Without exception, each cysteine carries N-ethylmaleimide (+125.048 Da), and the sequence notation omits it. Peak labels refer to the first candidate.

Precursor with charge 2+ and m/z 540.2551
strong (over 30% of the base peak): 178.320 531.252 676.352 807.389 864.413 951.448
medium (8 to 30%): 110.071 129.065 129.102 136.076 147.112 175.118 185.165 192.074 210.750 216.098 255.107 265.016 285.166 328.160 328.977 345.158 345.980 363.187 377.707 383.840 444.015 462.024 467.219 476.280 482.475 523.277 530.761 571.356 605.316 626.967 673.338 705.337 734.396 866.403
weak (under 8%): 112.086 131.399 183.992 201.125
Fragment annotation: [(147.112, "y1 +K"), (363.187, "y3 +SE"), (476.280, "y4 +I"), (605.316, "y5 +E"), (676.352, "y6 +A"), (807.389, "y7 +M"), (864.413, "y8 +G"), (951.448, "y9 +S"), (129.065, "b2 +GA"), (216.098, "b3 +S"), (129.102, "y1-H2O"), (467.219, "y9-H2O^2"), (255.107, "b4-H2O"), (531.252, "precursor-H2O^2"), (201.125, "internal IS")]
Plausible peptides:
1. GASGMAEISEK (prob. 99%)
Modified residues: none | Error: -0.8 ppm | Bonds covered: 8 of 10 | Observed mass: 1078.496 Da | Cleavage: one end was not made by the enzyme

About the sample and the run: Organisms in this study: Yarrowia lipolytica and Rhodotorula toruloides. Sample conditions: strain: IFO0880; material: cells; method: label-free data-dependent acquisition, Orbitrap Fusion Lumos. Digestion was done with trypsin. Fragmentation was done with HCD.